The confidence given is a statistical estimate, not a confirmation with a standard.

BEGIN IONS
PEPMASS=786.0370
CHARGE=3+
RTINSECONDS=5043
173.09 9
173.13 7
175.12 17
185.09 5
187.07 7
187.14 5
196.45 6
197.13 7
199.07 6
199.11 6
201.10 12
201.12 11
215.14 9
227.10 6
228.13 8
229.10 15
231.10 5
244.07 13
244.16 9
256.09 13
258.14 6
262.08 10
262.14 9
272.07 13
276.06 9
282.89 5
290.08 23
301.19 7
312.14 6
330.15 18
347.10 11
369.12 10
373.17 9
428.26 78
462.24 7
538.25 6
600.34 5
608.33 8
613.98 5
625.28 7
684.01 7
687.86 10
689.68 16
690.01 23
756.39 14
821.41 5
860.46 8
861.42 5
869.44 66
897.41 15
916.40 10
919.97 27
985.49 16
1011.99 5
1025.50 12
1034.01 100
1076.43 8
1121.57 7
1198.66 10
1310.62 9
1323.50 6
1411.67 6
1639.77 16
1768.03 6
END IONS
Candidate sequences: {"EC(cam)PMTPEHPRPTPPWDGPVR": 0.99}
Modifications: carbamidomethylation on C2
Formula: C103H154N30O30S2
Calculated monoisotopic mass: 2355.0889 Da
Mass error: +0.1 ppm
Matched intensity: 62%
Cleavages seen: 10 of 19
Measured neutral mass: 2355.089 Da
Residues the ladder does not order: E1-C2, P6-E7, P9-R10, P11-T12, P13-D16, G17-V19
Peak assignments:
y1+ 175.12
y4+ 428.26
y8++ 462.24
y10+ 1121.57
y12++ 687.86
y13++ 756.39
y15++ 869.44
y16++ 919.97
y17++ 985.49
y18++ 1034.01
y18+++ 689.68
b2+ 290.08
y18-NH3++ 1025.50
b2-H2O+ 272.07
b3-H2O+ 369.12
a2+ 262.08
int. PV 197.13
int. TP 199.11
int. PM-CO 201.10
int. PE 227.10
int. PM 229.10
int. PMT-H2O 312.14
int. PMT 330.15
y18+++ isotope 690.01
Probably mixed in: DC(cam)AVDGEC(cam)ESC(cam)C(cam)GSFSFEDK/3 at m/z 786.95, with y2+ 262.14, b2+ 276.06, b3+ 347.10, y4+ 538.25, y5+ 625.28, y8+ 916.40, y9+ 1076.43, y11+ 1323.50

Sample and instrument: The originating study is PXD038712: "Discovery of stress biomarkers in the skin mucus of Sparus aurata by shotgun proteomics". The sample originates from Sparus aurata. Sample conditions: material: skin mucus; treatment: hypoxia. The protein sample was treated with trypsin for digestion. Acquisition instrument: Q Exactive.